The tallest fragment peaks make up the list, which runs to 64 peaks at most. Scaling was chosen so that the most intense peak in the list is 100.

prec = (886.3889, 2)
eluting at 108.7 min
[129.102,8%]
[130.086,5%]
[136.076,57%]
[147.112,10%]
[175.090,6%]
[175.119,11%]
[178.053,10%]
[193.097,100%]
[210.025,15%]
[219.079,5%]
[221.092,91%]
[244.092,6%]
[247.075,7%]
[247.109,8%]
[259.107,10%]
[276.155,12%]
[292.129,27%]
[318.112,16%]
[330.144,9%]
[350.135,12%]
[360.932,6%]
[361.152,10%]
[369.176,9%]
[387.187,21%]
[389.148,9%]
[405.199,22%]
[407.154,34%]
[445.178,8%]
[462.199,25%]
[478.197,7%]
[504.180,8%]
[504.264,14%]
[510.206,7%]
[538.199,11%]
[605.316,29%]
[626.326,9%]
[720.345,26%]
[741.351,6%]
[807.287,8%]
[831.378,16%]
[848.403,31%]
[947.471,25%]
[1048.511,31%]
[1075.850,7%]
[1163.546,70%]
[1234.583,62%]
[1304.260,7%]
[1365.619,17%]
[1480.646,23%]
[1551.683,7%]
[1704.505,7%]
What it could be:
  GYADMADTVQDTVEEK - confident, 99%
Modified residues: none
Chemical formula: C73H114N18O31S
Calculated monoisotopic mass: 1770.7618 Da
Intensity explained: 81%
Bond coverage: 14 of 15
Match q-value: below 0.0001
Taxon: Leishmania tarentolae
Residues whose order the peaks leave open: G1-Y2
Peak annotations:
[129.102,8%] <y1-H2O>
[130.086,5%] <y1-NH3>
[136.076,57%] <imm(Y)>
[147.112,10%] <y1>
[175.090,6%] <?>
[175.119,11%] <?>
[178.053,10%] <?>
[193.097,100%] <a2>
[210.025,15%] <?>
[219.079,5%] <internal-DM-CO>
[221.092,91%] <b2>
[244.092,6%] <internal-QD>
[247.075,7%] <internal-DM>
[247.109,8%] <?>
[259.107,10%] <?>
[276.155,12%] <y2>
[292.129,27%] <b3>
[318.112,16%] <internal-ADM>
[330.144,9%] <?>
[350.135,12%] <internal-YAD>
[360.932,6%] <?>
[361.152,10%] <?>
[369.176,9%] <?>
[387.187,21%] <y3-H2O>
[389.148,9%] <b4-H2O>
[405.199,22%] <y3>
[407.154,34%] <b4>
[445.178,8%] <?>
[462.199,25%] <?>
[478.197,7%] <?>
[504.180,8%] <?>
[504.264,14%] <y4>
[510.206,7%] <?>
[538.199,11%] <b5>
[605.316,29%] <y5>
[626.326,9%] <?>
[720.345,26%] <y6>
[741.351,6%] <?>
[807.287,8%] <b8-H2O>
[831.378,16%] <y7-NH3>
[848.403,31%] <y7>
[947.471,25%] <y8>
[1048.511,31%] <y9>
[1075.850,7%] <?>
[1163.546,70%] <y10>
[1234.583,62%] <y11>
[1304.260,7%] <?>
[1365.619,17%] <y12>
[1480.646,23%] <y13>
[1551.683,7%] <y14>
[1704.505,7%] <?>

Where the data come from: The study covers Leishmania tarentolae and Trypanosoma cruzi cruzi. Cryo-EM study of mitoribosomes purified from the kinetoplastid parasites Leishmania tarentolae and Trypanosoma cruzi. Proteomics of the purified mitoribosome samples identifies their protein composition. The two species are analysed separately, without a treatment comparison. Proteins were subjected to digestion with trypsin. Measurements were performed with Q Exactive as the instrument.